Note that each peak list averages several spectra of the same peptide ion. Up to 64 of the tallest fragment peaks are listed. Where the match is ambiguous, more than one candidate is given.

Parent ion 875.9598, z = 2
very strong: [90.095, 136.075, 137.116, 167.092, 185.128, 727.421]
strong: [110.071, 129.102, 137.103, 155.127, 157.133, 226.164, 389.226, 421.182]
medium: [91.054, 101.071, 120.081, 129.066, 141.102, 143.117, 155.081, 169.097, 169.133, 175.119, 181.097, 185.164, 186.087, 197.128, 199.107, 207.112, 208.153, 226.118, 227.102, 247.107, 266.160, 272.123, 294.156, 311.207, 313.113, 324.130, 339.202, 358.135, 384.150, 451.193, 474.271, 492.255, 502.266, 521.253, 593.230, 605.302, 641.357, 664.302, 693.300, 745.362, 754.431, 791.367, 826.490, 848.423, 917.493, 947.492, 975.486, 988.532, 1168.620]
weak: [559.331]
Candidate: LAVGDPE(+57.02)H(+57.02)VPAGIYAK
Chance of being right: 0.25
Next best: LAVGD(+57.02)PEH(+57.02)VPAGIYAK (0.20); LAVGDPEH(+57.02)VPAGIYAK(+57.02) (0.10)
These differ only in where the modification sits.
Marked peaks for the leading candidate: 185.128 b2, 129.102 y1-H2O, 157.133 a2, 110.071 Imm-H, 136.075 Imm-Y

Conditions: The sample analysed here came from Escherichia coli. Precursors were fragmented using HCD.